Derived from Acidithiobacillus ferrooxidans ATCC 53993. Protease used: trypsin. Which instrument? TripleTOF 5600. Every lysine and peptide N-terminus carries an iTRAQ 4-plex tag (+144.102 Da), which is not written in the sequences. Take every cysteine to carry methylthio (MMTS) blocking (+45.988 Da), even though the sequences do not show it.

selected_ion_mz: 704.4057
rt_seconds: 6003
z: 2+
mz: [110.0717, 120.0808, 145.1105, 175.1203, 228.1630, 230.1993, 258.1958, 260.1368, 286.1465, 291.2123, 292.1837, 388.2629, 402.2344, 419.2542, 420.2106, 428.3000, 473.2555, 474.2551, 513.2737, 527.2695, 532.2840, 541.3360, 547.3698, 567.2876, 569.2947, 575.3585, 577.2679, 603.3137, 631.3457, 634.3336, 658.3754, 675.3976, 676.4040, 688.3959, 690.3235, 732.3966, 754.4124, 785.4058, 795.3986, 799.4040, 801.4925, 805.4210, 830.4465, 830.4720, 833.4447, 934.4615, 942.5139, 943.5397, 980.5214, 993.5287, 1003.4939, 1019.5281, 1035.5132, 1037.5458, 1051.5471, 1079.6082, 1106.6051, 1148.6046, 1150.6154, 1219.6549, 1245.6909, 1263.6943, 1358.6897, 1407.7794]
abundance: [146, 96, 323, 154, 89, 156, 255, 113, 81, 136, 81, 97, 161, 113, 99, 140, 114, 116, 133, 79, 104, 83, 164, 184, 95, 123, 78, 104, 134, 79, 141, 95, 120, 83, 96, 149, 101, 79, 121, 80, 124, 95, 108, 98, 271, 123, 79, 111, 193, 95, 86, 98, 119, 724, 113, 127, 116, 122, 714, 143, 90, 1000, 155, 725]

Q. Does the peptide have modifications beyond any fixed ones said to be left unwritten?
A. The answer is no.

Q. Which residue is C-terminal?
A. Arginine, symbol R.

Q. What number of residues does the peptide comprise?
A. It contains 11 residues.

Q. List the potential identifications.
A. LLGFTTTNLQR
How sure: confident, 99%
Alternatives: none close

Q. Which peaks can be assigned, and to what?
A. 1037.5458 -> y9, 1150.6154 -> y10, 145.1105 -> intact tag, 833.4447 -> y7, 258.1958 -> b1, 980.5214 -> y8, 547.3698 -> a4, 230.1993 -> a1, 175.1203 -> y1, 732.3966 -> y6, 428.3000 -> b3, 631.3457 -> y5, 513.2737 -> y4-NH3, 575.3585 -> b4, 676.4040 -> b5, 1019.5281 -> y9-H2O, 120.0808 -> immonium F, 286.1465 -> y2-NH3

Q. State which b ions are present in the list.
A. b1, b3, b4 and b5.

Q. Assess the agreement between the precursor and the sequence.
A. By calculation the m/z is 704.4075, which means an error of -2.5 ppm.

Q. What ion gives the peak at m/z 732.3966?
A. The identity of the m/z 732.3966 peak is y6: the last 6 residues (TTNLQR), charge 1+.

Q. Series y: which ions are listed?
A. y1, y5, y6, y7, y8, y9 and y10.